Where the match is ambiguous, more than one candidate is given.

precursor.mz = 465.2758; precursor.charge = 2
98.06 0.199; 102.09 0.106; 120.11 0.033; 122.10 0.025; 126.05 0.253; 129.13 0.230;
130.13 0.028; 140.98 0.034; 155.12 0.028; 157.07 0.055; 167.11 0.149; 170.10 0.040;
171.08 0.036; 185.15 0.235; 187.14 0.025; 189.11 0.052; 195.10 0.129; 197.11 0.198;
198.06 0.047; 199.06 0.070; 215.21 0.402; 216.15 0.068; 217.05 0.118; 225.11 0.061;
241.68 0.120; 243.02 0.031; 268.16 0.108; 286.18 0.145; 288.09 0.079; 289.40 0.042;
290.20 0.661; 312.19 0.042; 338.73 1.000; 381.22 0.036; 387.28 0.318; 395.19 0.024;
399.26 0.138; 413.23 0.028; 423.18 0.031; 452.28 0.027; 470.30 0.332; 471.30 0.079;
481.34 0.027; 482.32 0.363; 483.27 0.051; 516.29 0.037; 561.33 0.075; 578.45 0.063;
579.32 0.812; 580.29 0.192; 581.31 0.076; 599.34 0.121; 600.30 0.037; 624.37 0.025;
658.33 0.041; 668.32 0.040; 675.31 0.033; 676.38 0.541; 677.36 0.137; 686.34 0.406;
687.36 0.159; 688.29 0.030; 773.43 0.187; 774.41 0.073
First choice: GVPPPPTVR[Label:13C(6)15N(4)], 98%
Modified residues: a heavy SILAC label on R9 | Matched intensity: 56% | Cleavages seen: 5 of 8 | Protein match: KH domain-containing, RNA-binding, signal transduction-associated protein 1 (KHDRBS1, Q07666) | Residues the ladder does not order: G1-V2, P6-V8
Peak labels:
mz,ion
338.73,y6++
579.32,y5+
290.20,y5++
676.38,y6+
482.32,y4+
387.28,y7++
185.15,y1+
129.13,a2+
580.29,y5+ iso1
773.43,y7+
167.11,y1-H2O+
677.36,y6+ iso1
241.68,y4++
561.33,y5-H2O+
774.41,y7+ iso1
157.07,b2+
483.27,y4+ iso1
658.33,y6-H2O+

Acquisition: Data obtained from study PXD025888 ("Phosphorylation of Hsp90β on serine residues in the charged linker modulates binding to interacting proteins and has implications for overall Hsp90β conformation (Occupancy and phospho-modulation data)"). Organism(s): Homo sapiens. The instrument used was Orbitrap Fusion. Expect fragment mass errors of up to 0.5 m/z.